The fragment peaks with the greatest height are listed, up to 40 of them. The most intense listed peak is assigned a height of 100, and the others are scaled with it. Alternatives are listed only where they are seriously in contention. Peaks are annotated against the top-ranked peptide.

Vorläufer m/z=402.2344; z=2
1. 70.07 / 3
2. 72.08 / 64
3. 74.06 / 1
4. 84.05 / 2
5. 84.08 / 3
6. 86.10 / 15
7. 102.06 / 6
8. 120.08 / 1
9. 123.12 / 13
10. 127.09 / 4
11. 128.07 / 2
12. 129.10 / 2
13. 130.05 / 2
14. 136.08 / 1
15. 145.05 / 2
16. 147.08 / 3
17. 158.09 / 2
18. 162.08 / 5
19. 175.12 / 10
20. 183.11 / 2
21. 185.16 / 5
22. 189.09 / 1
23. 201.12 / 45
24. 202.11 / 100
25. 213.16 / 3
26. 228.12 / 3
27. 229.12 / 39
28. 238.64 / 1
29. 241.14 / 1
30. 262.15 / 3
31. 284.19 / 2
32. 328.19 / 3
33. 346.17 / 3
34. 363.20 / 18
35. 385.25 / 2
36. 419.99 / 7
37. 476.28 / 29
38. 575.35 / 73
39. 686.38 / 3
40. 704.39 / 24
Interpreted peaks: 175.12 [y1] | 262.15 [y2] | 363.20 [y3] | 476.28 [y4] | 238.64 [y4^2] | 575.35 [y5] | 704.39 [y6] | 229.12 [b2] | 328.19 [b3] | 158.09 [y1-17] | 346.17 [y3-17] | 686.38 [y6-18] | 201.12 [a2] | 185.16 [internal-VI-28] | 189.09 [internal-TS] | 213.16 [internal-VI] | 72.08 [immonium V] | 74.06 [immonium T] | 84.05 [immonium E-18] | 86.10 [immonium L/I] | 102.06 [immonium E]
Proposed peptides:
* VEVITSR (99%)
Calculated monoisotopic mass: 802.4549 Da | Precursor mass error: -0.8 ppm | Matched intensity: 69% | Cleavages seen: 6 of 6 | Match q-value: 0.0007 | Taxon: Pseudomonas aeruginosa | Observed mass: 802.454 Da

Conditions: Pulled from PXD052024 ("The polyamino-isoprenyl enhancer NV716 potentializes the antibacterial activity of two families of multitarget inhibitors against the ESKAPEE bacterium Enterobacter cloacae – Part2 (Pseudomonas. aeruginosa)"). The sample originates from Pseudomonas aeruginosa BWHPSA046. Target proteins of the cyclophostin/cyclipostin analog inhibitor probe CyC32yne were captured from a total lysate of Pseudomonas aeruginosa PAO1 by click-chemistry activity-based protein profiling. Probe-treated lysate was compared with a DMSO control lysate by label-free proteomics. The proteins underwent trypsin digestion. The spectra were recorded on Q Exactive Plus. The peak lists were processed by MaxQuant, which moves fragments of known charge to their 1+ m/z.